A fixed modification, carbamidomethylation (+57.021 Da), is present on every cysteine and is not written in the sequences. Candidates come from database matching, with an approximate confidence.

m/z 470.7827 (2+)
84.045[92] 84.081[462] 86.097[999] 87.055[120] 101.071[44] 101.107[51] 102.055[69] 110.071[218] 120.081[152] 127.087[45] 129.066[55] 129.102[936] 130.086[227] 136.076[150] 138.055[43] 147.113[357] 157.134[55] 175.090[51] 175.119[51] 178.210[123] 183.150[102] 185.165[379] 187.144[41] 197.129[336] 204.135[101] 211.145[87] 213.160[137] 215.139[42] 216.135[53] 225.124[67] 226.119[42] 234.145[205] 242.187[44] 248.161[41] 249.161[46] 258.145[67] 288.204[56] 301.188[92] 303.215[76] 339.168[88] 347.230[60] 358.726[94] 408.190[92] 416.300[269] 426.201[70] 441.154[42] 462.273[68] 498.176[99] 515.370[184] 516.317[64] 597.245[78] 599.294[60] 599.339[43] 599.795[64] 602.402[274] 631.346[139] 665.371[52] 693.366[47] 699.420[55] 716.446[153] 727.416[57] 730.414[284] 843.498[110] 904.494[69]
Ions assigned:
86.097: L/I immonium
129.102: y1-H2O
84.081: K-NH3 immonium
147.113: y1
197.129: a2
602.402: y5
416.300: y3
130.086: y1-NH3
515.370: y4
716.446: y6
87.055: N immonium
358.726: y6^2
84.045: a1
408.190: b4-H2O
339.168: b3
303.215: y2
426.201: b4
102.055: E immonium
462.273: parent-NH3^2
225.124: b2
699.420: y6-NH3
101.107: K immonium
Top candidate: [Glu->pyro-Glu]-EINSVLRK
Conf.: 0.99
PTMs: cyclisation to pyroglutamate on the N-terminus
Formula: C41H73N13O12
Precursor mass error: +0.7 ppm
Share of listed intensity explained: 58%

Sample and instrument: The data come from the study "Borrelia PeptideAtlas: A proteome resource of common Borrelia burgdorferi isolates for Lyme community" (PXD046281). Sample source (organism): Borreliella burgdorferi.